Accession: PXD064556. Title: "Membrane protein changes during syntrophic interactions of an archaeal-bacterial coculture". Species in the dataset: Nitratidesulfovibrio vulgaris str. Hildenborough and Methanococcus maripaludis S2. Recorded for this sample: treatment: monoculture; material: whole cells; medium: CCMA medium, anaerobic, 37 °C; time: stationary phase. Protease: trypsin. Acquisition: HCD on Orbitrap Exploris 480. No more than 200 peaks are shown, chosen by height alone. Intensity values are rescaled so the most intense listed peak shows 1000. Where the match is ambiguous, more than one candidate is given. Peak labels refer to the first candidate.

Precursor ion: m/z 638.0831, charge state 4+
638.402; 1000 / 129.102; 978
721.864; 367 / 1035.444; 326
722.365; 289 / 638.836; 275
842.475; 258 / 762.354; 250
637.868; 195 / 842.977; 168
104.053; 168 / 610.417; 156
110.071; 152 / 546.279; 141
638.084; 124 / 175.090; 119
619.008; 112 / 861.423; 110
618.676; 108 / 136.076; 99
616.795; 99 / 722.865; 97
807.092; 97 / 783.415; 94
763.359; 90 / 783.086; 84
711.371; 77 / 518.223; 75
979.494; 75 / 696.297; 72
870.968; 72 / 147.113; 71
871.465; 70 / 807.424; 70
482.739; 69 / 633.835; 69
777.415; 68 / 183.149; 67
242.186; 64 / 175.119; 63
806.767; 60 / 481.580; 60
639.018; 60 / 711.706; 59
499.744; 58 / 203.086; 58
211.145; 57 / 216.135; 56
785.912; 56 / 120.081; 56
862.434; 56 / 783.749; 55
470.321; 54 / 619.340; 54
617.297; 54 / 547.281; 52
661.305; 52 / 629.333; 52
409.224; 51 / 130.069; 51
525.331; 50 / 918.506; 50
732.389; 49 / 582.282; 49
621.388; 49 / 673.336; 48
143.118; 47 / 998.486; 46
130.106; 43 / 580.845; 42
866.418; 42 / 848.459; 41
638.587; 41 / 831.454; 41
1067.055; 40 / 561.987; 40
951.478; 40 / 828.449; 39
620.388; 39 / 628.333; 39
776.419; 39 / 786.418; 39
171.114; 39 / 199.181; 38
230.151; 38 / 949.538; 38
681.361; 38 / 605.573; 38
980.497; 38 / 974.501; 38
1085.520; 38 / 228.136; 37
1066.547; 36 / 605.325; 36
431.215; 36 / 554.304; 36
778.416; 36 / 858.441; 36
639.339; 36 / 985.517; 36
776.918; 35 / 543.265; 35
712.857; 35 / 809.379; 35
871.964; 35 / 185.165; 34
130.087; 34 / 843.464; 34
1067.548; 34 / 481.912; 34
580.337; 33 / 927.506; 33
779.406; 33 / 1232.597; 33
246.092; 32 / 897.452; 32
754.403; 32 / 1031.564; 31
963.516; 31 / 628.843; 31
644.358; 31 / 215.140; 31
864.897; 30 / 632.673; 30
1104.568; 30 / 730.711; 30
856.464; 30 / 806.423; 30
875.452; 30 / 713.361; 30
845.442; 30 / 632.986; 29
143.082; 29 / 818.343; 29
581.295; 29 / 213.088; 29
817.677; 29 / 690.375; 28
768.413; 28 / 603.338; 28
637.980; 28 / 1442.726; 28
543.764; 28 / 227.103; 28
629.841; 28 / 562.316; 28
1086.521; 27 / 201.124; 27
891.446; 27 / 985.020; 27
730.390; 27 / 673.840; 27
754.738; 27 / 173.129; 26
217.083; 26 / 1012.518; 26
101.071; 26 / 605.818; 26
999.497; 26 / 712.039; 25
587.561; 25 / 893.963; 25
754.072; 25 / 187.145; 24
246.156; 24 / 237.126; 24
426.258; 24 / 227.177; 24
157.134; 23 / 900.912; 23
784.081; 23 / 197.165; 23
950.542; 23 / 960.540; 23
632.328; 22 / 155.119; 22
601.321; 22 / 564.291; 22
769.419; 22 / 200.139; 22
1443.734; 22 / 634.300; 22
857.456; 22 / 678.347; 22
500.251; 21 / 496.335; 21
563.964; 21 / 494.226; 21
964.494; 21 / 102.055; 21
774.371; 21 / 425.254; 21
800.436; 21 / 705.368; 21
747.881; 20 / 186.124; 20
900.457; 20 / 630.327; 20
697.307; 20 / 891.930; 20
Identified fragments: 104.05 -> imm. M | 110.07 -> imm. H | 120.08 -> imm. F | 136.08 -> imm. Y | 143.12 -> int IG-CO | 171.11 -> int IG | 173.13 -> int VT-CO | 175.09 -> a2 | 175.12 -> y1 | 183.15 -> int PI-CO | 201.12 -> int VT | 203.09 -> b2 | 211.15 -> int PI | 216.14 -> int SK | 217.08 -> int TD | 242.19 -> int LK | 246.16 -> y2 | 409.22 -> y3 | 431.22 -> y7^2 | 481.58 -> y12^3 | 481.91 -> y12^3+i | 494.23 -> int SKYD | 499.74 -> y8^2 | 543.27 -> y9^2 | 543.76 -> y9^2+i | 546.28 -> y4 | 547.28 -> y4+i | 554.30 -> b10^2 | 587.56 -> y20^4 | 605.33 -> y21^4 | 605.57 -> y21^4+i | 616.80 -> y10^2 | 617.30 -> y10^2+i | 618.68 -> y16^3 | 619.01 -> y16^3+i | 619.34 -> y16^3+2i | 633.84 -> prec-NH3^4 | 638.08 -> prec^4 | 661.31 -> y5 | 673.34 -> y11^2 | 673.84 -> y11^2+i | 696.30 -> b6 | 697.31 -> b6+i | 711.37 -> y18^3 | 711.71 -> y18^3+i | 712.04 -> y18^3+2i | 712.86 -> y12-H2O^2 | 713.36 -> y12-H2O^2+i | 721.86 -> y12^2 | 722.37 -> y12^2+i | 722.87 -> y12^2+2i | 754.07 -> y19^3 | 754.40 -> y19^3+i | 754.74 -> y19^3+2i | 762.35 -> y6 | 763.36 -> y6+i | 776.42 -> b14^2 | 776.92 -> b14^2+i | 783.09 -> y20^3 | 783.42 -> y20^3+i | 783.75 -> y20^3+2i | 784.08 -> y20^3+3i | 785.91 -> y13^2 | 786.42 -> y13^2+i | 806.77 -> y21^3 | 809.38 -> b7 | 861.42 -> y7 | 866.42 -> b8 | 870.97 -> y15^2 | 871.47 -> y15^2+i | 871.96 -> y15^2+2i | 918.51 -> y16-H2O^2 | 927.51 -> y16^2 | 979.49 -> b9 | 980.50 -> b9+i | 985.02 -> y17^2 | 985.52 -> y17^2+i | 998.49 -> y8 | 999.50 -> y8+i | 1066.55 -> y18^2 | 1067.06 -> y18^2+i | 1067.55 -> y18^2+2i | 1085.52 -> y9 | 1086.52 -> y9+i | 1232.60 -> y10 | 1442.73 -> y12 | 1443.73 -> y12+i
Assignment: MASKYDIGLKPIFSHVTDHYAR, 99%
Molecular formula: C116H177N31O32S
Calculated mass: 2548.2897 Da
Mass error: +5.3 ppm
Intensity explained: 44%
Source protein: tRNA (guanine(26)-N(2))-dimethyltransferase (trm1, P0CW65)
Protein positions: 199-220
Residues the ladder does not order: none